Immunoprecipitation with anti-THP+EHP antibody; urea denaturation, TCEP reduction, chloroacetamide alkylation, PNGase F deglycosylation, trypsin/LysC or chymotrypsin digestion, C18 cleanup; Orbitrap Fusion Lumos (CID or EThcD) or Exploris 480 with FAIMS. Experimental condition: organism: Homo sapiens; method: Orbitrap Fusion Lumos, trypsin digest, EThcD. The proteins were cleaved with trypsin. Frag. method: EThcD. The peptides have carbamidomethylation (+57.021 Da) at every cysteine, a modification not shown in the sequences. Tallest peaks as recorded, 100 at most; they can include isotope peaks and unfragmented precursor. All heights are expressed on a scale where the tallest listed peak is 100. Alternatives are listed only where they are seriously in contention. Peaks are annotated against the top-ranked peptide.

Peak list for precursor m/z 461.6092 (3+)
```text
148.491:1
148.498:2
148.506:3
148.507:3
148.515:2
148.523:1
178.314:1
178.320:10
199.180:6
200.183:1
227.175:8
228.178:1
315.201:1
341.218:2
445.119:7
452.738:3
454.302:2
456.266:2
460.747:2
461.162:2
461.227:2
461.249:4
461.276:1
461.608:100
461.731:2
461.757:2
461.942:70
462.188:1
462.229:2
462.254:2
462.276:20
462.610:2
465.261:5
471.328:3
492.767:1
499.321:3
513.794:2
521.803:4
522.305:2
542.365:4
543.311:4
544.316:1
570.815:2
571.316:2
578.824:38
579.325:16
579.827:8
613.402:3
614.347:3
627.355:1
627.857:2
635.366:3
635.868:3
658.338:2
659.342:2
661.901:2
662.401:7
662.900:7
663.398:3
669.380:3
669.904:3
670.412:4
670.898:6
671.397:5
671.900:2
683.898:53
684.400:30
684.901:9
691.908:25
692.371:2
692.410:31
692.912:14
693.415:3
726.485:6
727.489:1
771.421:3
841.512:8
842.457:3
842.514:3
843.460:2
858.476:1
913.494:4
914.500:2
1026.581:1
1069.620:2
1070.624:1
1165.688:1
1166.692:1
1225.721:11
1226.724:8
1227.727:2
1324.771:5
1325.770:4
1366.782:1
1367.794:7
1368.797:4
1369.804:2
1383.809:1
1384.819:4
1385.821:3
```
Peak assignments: a2 = 199.180; a2 iso1 = 200.183; b2 = 227.175; b2 iso1 = 228.178; z2 = 315.201; b3 = 341.218; b4 = 454.302; prec^3+ = 461.608; prec^3+ iso1 = 461.942; y8^2+ = 465.261; c4 = 471.328; z9^2+ = 513.794; y9^2+ = 521.803; y9^2+ iso1 = 522.305; c5 = 542.365; z4 = 543.311; z4+H = 544.316; z10^2+ = 570.815; z10^2+ iso1 = 571.316; y10^2+ = 578.824; y10^2+ iso1 = 579.325; y10^2+ iso2 = 579.827; c6 = 613.402; z11^2+ = 627.355; z11^2+ iso1 = 627.857; y11^2+ = 635.366; y11^2+ iso1 = 635.868; z5 = 658.338; z5+H = 659.342; prec^2+ = 691.908; prec^2+ iso1 = 692.410; prec^2+ iso2 = 692.912; prec^2+ iso3 = 693.415; c7 = 726.485; c7 iso1 = 727.489; z6 = 771.421; c8 = 841.512; z7 = 842.457; c8 iso1 = 842.514; z7+H = 843.460; y7 = 858.476; z8 = 913.494; z8+H = 914.500; z9 = 1026.581; c10 = 1069.620; c10 iso1 = 1070.624; c11 = 1225.721; c11 iso1 = 1226.724; c11 iso2 = 1227.727
Candidate: IINLAAIDDLRR, 99%
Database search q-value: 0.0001
Residues the ladder does not order: D9-L10